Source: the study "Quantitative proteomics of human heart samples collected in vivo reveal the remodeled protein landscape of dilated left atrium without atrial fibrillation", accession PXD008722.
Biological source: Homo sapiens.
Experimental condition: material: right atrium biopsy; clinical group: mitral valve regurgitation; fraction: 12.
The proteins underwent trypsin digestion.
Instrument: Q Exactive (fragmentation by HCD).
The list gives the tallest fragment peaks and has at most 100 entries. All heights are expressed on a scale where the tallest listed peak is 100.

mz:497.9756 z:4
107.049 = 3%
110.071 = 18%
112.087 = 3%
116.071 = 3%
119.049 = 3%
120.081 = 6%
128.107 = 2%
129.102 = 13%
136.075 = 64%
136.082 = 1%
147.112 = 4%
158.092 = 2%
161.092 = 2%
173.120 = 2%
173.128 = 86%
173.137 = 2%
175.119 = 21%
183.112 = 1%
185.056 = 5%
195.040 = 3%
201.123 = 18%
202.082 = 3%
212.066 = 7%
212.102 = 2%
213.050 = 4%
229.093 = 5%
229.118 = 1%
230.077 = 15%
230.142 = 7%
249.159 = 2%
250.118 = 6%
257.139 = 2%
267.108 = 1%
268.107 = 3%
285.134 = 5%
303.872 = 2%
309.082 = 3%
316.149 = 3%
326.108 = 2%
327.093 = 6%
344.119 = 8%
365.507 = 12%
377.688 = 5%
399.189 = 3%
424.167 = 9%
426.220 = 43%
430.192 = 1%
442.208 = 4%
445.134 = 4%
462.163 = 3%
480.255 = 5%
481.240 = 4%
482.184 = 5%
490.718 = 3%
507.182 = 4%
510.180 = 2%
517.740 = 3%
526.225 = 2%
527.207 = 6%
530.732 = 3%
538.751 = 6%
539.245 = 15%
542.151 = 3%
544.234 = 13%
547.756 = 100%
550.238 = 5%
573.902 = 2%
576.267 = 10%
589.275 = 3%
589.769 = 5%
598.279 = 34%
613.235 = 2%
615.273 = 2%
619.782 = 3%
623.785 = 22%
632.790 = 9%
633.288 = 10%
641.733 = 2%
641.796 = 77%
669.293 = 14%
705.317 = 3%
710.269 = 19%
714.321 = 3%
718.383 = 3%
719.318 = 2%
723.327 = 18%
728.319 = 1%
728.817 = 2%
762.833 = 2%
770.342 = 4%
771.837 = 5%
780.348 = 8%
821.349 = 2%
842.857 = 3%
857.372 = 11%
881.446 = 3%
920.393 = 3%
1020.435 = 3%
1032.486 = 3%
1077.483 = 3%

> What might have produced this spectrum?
{"SLDNNYSTPNERGDHNR": "firm"}

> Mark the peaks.
175.119: y1, 426.220: y3, 377.688: y6²⁺, 442.208: y7²⁺, 547.756: y9²⁺, 365.507: y9³⁺, 399.189: y10³⁺, 641.796: y11²⁺, 723.327: y12²⁺, 780.348: y13²⁺, 201.123: b2, 316.149: b3, 430.192: b4, 544.234: b5, 158.092: y1-NH3, 490.718: y8-NH3²⁺, 1077.483: y9-NH3, 538.751: y9-H2O²⁺, 539.245: y9-NH3²⁺, 589.275: y10-H2O²⁺, 589.769: y10-NH3²⁺, 632.790: y11-H2O²⁺, 633.288: y11-NH3²⁺, 714.321: y12-H2O²⁺, 771.837: y13-NH3²⁺, 183.112: b2-H2O, 526.225: b5-H2O, 527.207: b5-NH3, 173.128: a2, 202.082: internal DN-CO, 212.102: internal PN, 229.093: internal NN, 229.118: internal LD, 230.077: internal DN, 344.119: internal DNN, 507.182: internal DNNY, 669.293: internal PNERGD, 110.071: imm H, 112.087: imm R-NH3, 136.075: imm Y

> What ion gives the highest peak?
The peak at m/z 547.756 belongs to y9²⁺, i.e. the last 9 residues (PNERGDHNR), charge 2+.

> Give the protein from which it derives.
Catenin delta-1 (CTNND1, O60716), residues 899 to 915.